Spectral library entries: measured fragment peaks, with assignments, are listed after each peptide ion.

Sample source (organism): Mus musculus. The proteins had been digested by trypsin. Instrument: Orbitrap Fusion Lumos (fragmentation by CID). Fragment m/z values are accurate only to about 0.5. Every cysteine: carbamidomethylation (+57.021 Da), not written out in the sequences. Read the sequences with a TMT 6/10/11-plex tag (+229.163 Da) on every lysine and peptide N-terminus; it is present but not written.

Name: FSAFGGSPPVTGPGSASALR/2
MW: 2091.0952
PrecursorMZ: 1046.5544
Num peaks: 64
535.33 28 b(3)+
682.41 19 b(4)+
739.39 20 b(5)+
796.49 22 b(6)+
815.36 26 y(9)+
855.49 21 a(7)+
872.77 18
883.49 51 b(7)+
916.56 26 y(10)+
924.76 13
940.34 21
962.60 14 b(8)-H2O+
965.85 14
968.47 15
980.27 25
982.57 13
983.67 29
984.52 13
985.71 15
986.55 13
988.86 14
989.63 16
991.88 22
992.98 23
993.80 13
995.70 23
999.36 14
1000.35 31
1001.20 19
1002.70 14
1005.19 12
1010.79 52
1011.89 16
1014.47 77
1015.60 21 y(11)+
1018.62 13
1019.53 37
1022.25 21
1023.48 27
1025.32 22
1026.43 19
1028.47 56
1031.35 18
1071.83 15
1081.46 13
1082.63 34
1084.95 27
1106.76 15
1112.64 13 y(12)+
1131.56 14
1145.93 15
1158.30 13
1176.67 15 b(10)+
1190.62 14
1209.66 100 y(13)+
1210.76 16 y(13)+ M+1
1267.02 15
1296.61 18 y(14)+
1336.44 15
1410.82 45 y(16)+
1557.79 25 y(17)+
1715.86 19 y(19)+
1935.07 15
1936.01 13
Estimated confidence: high

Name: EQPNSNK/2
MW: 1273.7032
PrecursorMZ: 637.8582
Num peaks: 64
230.15 29
331.28 14 a(1)+
358.26 4 y(1)-H2O+
359.17 45 b(1)+
376.25 19 y(1)+
449.90 6
459.20 17 a(2)+ or y(6)++
473.30 5 y(2)-NH3+
485.87 3
487.29 71 b(2)+
488.25 8 b(2)+ M+1
490.37 11 y(2)+
556.94 3
559.04 4
560.10 6
560.90 3
572.29 5
573.72 6
574.49 9
577.29 11 y(3)+
578.27 3 y(3)+ M+1
580.00 3
584.11 3
585.41 3
594.30 5
597.86 5
601.77 8
602.65 3
604.82 3
605.91 10
615.03 5
616.06 7
620.44 15
622.79 6
623.70 7
625.93 4
628.76 13 prec-H2O++
629.44 55
691.34 8 y(4)+
692.66 3
698.31 3 b(4)+
771.50 3 y(5)-NH3+
785.44 6 b(5)+
788.44 100 y(5)+
789.52 18 y(5)+ M+1
802.52 3
803.21 3
877.60 3
898.62 4
899.55 31 b(6)+
900.46 13 b(6)+ M+1
916.44 18 y(6)+
917.48 19
1027.62 5
1045.62 14
1046.53 3
1099.62 6
1102.64 4
1116.63 25
1117.60 43
1118.64 14
1119.62 25
1120.70 22
1121.66 3
Estimated confidence: high

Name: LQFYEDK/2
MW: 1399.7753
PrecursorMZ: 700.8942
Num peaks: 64
230.14 42
315.25 19 a(1)+
343.24 59 b(1)+
376.34 87 y(1)+
433.36 23
442.39 39
443.33 23
471.34 25 b(2)+
491.32 23 y(2)+
541.46 53
542.45 36
612.95 19
618.49 23 b(3)+
620.37 23 y(3)+
636.30 18
640.51 41
641.51 41
646.60 23
647.65 21
652.06 17
656.41 18
657.49 17
660.64 21
663.39 19
664.70 27
668.71 40
669.69 36
670.75 24
671.65 22
673.60 38
674.33 29
676.91 52
678.20 25
679.71 51
680.48 24
681.28 23
683.01 100
684.92 74
686.12 29
688.95 41
689.79 24
692.06 85 prec-H2O++
718.73 18
760.56 52
761.54 49
783.45 28 y(4)+
859.53 32
860.56 51
910.51 19 b(5)+
930.56 33 y(5)+
958.60 34
959.64 40
968.62 18
1025.55 80 b(6)+
1026.51 18 b(6)+ M+1
1043.54 18
1057.75 19
1058.64 65 y(6)+
1171.66 30
1242.74 42
1243.72 57
1244.66 28
1245.75 42
1246.74 33
Estimated confidence: high